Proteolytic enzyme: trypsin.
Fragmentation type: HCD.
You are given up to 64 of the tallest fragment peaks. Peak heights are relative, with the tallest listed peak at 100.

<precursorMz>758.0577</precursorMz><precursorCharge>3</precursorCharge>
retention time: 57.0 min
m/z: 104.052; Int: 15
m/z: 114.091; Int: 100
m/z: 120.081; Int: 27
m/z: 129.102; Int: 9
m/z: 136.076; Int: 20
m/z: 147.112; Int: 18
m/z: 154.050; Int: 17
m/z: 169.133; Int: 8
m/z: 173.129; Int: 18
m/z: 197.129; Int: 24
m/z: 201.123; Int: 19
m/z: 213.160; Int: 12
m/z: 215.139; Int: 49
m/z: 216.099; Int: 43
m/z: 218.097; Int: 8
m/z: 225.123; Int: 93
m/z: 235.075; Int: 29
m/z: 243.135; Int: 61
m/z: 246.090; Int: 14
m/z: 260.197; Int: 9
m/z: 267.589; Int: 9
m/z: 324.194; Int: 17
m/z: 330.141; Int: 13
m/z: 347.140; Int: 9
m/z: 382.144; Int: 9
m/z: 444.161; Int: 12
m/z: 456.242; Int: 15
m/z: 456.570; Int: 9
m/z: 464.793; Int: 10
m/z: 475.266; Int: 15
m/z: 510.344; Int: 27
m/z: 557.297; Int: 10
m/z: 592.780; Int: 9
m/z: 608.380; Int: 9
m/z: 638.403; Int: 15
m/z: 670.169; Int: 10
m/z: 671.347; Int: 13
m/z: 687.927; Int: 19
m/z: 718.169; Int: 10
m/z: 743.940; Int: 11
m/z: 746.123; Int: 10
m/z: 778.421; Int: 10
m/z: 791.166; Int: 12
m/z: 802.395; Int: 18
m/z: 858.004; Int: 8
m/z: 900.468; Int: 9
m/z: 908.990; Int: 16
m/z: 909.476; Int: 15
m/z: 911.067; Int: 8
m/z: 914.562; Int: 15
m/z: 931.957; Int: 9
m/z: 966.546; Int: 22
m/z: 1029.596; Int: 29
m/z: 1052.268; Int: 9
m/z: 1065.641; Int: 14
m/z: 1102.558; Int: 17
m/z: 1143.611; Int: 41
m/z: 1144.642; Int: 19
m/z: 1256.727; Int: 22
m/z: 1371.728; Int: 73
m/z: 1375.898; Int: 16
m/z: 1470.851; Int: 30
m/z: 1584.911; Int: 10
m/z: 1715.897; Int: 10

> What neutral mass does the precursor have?
The neutral mass is 2271.151 Da, from (m/z − 1.00728) × 3.

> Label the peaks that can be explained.
m/z 147.112: y1
m/z 260.197: y2
m/z 510.344: y4
m/z 638.403: y5
m/z 914.562: y7
m/z 1029.596: y8
m/z 1143.611: y9
m/z 1256.727: y10
m/z 1371.728: y11
m/z 1715.897: y14
m/z 243.135: b2
m/z 456.242: b4
m/z 557.297: b5
m/z 671.347: b6
m/z 802.395: b7
m/z 129.102: y1-H2O
m/z 900.468: y15-NH3 2+
m/z 225.123: b2-H2O
m/z 324.194: b3-H2O
m/z 114.091: a1
m/z 215.139: a2
m/z 173.129: int. TV-CO
m/z 201.123: int. TV
m/z 216.099: int. NT
m/z 218.097: int. NM-CO
m/z 246.090: int. NM
m/z 330.141: int. NTN
m/z 347.140: int. TNM
m/z 104.052: immonium M
m/z 136.076: immonium Y

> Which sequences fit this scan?
(+42.01)-VTVNTNMVDLNDYLQHILK
Probability correct: 99%

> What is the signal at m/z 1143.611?
Ion: y9. m/z: 1143.611. Corresponds to the last 9 residues (NDYLQHILK), charge 1+.

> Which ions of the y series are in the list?
y1, y2, y4, y5, y7, y8, y9, y10, y11 and y14.